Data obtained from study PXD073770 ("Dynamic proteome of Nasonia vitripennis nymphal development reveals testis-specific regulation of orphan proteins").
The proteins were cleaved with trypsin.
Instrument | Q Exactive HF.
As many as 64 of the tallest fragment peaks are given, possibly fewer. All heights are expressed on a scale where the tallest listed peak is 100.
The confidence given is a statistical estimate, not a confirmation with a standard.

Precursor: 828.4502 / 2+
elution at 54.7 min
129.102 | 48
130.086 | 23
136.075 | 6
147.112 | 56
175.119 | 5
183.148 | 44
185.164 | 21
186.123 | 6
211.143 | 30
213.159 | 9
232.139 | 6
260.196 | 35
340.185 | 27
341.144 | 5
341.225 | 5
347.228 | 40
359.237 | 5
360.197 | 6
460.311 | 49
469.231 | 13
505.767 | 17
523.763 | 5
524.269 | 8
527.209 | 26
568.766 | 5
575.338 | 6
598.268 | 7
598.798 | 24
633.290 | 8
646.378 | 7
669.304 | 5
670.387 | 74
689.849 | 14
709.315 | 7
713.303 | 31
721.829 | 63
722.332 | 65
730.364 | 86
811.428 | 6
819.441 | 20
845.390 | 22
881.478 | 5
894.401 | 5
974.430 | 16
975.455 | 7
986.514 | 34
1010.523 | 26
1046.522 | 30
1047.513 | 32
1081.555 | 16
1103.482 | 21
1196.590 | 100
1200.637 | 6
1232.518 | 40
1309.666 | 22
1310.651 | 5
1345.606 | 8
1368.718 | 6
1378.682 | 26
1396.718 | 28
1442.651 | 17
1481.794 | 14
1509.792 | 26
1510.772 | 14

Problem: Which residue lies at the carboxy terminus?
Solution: Lysine, written K.

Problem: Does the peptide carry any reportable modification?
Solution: The answer is no.

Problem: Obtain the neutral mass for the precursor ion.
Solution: 1654.886 Da, found by subtracting 1.00728 from the m/z and multiplying the difference by 2.

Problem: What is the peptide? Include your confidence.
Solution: {"ALRDTLPNEADLSIK": "99%"}

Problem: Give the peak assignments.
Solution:
| m/z | ion |
|---|---|
| 129.10 | y1-H2O |
| 130.09 | y1-NH3 |
| 147.11 | y1 |
| 183.15 | int(LP-CO) |
| 211.14 | int(LP) |
| 260.20 | y2 |
| 341.14 | int(PNE) |
| 341.23 | b3 |
| 347.23 | y3 |
| 460.31 | y4 |
| 505.77 | b9^2 |
| 527.21 | int(PNEAD) |
| 575.34 | y5 |
| 598.80 | b11^2 |
| 646.38 | y6 |
| 670.39 | b6 |
| 689.85 | b13-H2O^2 |
| 819.44 | precursor-H2O^2 |
| 881.48 | b8 |
| 986.51 | y9 |
| 1010.52 | b9 |
| 1081.56 | b10 |
| 1196.59 | b11 |
| 1200.64 | y11 |
| 1309.67 | b12 |
| 1378.68 | b13-H2O |
| 1396.72 | b13 |
| 1481.79 | a14 |
| 1509.79 | b14 |
Apparently also in the isolation window: IVPLEEEDPC(+57.02)IQGR, charge 2, m/z 827.91; its peaks: y1 175.12, b2 213.16, y2 232.14, y3 360.20, y6 730.36, y7 845.39, y8 974.43, y9 1103.48, y10 1232.52, y11 1345.61, y12 1442.65